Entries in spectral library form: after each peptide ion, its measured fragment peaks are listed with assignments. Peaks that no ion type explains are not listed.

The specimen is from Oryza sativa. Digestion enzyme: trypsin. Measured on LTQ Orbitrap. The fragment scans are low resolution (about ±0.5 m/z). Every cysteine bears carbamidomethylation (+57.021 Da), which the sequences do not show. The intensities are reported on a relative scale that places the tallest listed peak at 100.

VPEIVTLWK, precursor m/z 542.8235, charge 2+
333.30 3 y(2)+
439.27 4 b(4)+
493.31 100 y(8)++
530.23 7 y(4)-NH3+
646.38 9 y(5)+
734.22 3 b(7)-H2O+
752.42 1 b(7)+
759.46 10 y(6)+
888.42 17 y(7)+
889.61 1 y(7)+ isotope
985.52 6 y(8)+
Est. probability: 0.99

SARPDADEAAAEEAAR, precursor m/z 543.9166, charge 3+
175.22 6 y(1)+
246.16 22 y(2)+
317.34 18 y(3)+
421.84 4 b(8)++
446.34 36 y(4)+
457.29 45 b(9)++
483.65 19 b(10)-H2O++
492.81 79 b(10)++
519.17 13 b(11)-H2O++
528.28 100 b(11)++
557.36 6 y(5)-H2O+
575.28 61 y(5)+
592.66 39 b(12)++
646.34 63 y(6)+
657.20 42 b(13)++
683.84 9 b(14)-H2O++
692.83 64 b(14)++
717.43 23 y(7)+
728.25 32 b(15)++
788.53 3 y(8)+
842.53 5 b(8)+
913.35 15 b(9)+
Est. probability: 0.99

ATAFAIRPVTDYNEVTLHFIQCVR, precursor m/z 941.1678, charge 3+
434.17 10 y(3)+
480.39 16 y(7)++
562.35 29 y(4)+
587.56 11 y(9)++
675.32 46 y(5)+
676.33 10 y(5)+ isotope
731.37 29 b(7)+
732.54 11 b(7)+ isotope
775.56 31 b(14)++
822.40 100 y(6)+
823.44 31 y(6)+ isotope
831.05 13 y(13)-H2O++
840.13 58 y(13)++
866.62 12 b(16)-H2O++
875.49 13 b(16)++
927.55 22 b(9)+
959.38 75 y(7)+
960.44 39 y(7)+ isotope
1000.77 76 b(18)++
1046.26 18 y(17)++
1072.56 28 y(8)+
1073.78 48 b(19)++
1130.61 22 b(20)++
1143.48 53 b(11)+
1144.45 20 b(11)+ isotope
1173.51 72 y(9)+
1174.49 28 y(9)+ isotope
1194.68 23 b(21)++
1216.28 10 y(20)++
1272.89 11 y(10)+
1274.83 15 b(22)++
1289.78 12 y(21)++
1306.73 27 b(12)+
1324.24 26 b(23)++
1420.50 9 b(13)+
1421.58 9 b(13)+ isotope
1549.66 28 b(14)+
1550.60 16 b(14)+ isotope
1862.79 9 b(17)+
Est. probability: 0.99

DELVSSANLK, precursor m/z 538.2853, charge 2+
217.00 6 a(2)+
245.05 24 b(2)+
357.98 30 b(3)+
374.34 4 y(3)+
416.22 3 y(8)++
429.04 4 a(4)+
439.01 4 b(4)-H2O+
445.24 5 y(4)+
457.04 61 b(4)+
526.07 2 b(5)-H2O+
529.29 8 precursor-H2O++
601.35 3 y(6)-H2O+
602.35 1 y(6)-H2O+ isotope
619.25 100 y(6)+
631.12 2 b(6)+
702.25 2 b(7)+
718.37 51 y(7)+
816.11 2 b(8)+
831.30 30 y(8)+
Est. probability: 0.99

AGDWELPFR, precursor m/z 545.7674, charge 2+
175.26 2 y(1)+
244.10 4 b(3)+
322.25 3 y(2)+
402.08 12 a(4)+ or y(3)-NH3+
412.21 3 b(4)-H2O+
419.26 100 y(3)+
420.32 3 y(3)+ isotope
424.32 4 y(6)++
430.05 13 b(4)+
431.22 3 b(4)+ isotope
481.75 6 y(7)++
531.23 5 a(5)+
532.34 60 y(4)+
533.31 2 y(4)+ isotope
536.79 25 precursor-H2O++
559.30 15 b(5)+
654.29 8 b(6)-H2O+
661.34 50 y(5)+
662.42 1 y(5)+ isotope
672.20 71 b(6)+
769.24 3 b(7)+
847.43 15 y(6)+
962.39 3 y(7)+
Est. probability: 0.99

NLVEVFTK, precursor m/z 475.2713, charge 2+
200.09 21 a(2)+
228.03 19 b(2)+
327.23 20 b(3)+
395.29 2 y(3)+
418.25 2 y(7)++
466.25 10 precursor-H2O++
494.41 4 y(4)+
623.44 30 y(5)+
722.32 100 y(6)+
Est. probability: 0.99